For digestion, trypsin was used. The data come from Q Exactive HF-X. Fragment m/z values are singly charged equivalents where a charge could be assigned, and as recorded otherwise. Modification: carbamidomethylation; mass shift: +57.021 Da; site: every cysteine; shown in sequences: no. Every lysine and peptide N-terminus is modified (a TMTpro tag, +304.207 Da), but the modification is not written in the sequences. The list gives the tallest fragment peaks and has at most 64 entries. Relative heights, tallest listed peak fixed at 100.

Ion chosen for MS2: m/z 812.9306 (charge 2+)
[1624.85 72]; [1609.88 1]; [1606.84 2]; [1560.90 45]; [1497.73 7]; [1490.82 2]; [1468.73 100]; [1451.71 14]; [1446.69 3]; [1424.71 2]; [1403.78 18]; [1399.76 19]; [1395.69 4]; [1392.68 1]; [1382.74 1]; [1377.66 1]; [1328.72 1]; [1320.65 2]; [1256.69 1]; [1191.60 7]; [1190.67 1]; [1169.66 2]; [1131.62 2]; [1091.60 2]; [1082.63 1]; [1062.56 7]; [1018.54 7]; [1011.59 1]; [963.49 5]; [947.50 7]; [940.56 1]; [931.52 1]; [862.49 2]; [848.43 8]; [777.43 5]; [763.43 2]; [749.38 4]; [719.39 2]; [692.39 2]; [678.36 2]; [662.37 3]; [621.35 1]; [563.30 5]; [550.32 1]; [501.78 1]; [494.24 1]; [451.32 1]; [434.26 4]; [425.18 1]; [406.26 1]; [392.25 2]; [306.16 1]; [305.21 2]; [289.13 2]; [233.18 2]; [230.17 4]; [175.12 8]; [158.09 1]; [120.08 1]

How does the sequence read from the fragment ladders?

Neutral mass 1623.847 Da (precursor m/z 812.9306, 2+).

y ladder from the C-terminus, baseline water + proton = 19.018:
y1 175.12: +156.10 = R
y2 306.16: +131.04 = M
y4 494.24: +188.08 = a mass that would fit G + M, or S + T
y6 678.36: +184.12 = a mass that would fit A + L/I
y7 777.43: +99.07 = V
y(n) 963.49: +186.06 = a mass that would fit W, or A + D, or E + G
y(n) 1062.56: +99.07 = V
y(n) 1191.60: +129.04 = E
Interval from the last y ion to the full peptide (MH+): 433.25 = E with the terminal +304.21

b series (read from the N-terminus; start 1.007, a proton):
b1 434.26: +433.25 = E with the terminal +304.21
b2 563.30: +129.04 = E
b3 662.37: +99.07 = V
b4 719.39: +57.02 = G
b5 848.43: +129.04 = E
b6 947.50: +99.07 = V
b7 1018.54: +71.04 = A
b8 1131.62: +113.08 = L/I

Sequence with mass gaps: EEVGEVAL[188.08 Da]MR. Read L as L or I.

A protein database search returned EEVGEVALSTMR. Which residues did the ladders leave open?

188.08 Da is ST, whose residues add up to 188.080.
Calculated mass 1623.846 Da; observed 1623.847 Da.

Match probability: 99%
Ion assignments: 1624.85: prec; 175.12: y1; 848.43: b5; 1191.60: y11; 947.50: b6; 1018.54: b7; 1062.56: y10; 777.43: y7; 563.30: b2; 963.49: y9; 434.26: b1; 662.37: b3; 305.21: whole tag; 1131.62: b8; 289.13: y2-NH3; 678.36: y6; 719.39: b4; 494.24: y4; 158.09: y1-NH3; 406.26: a1; 306.16: y2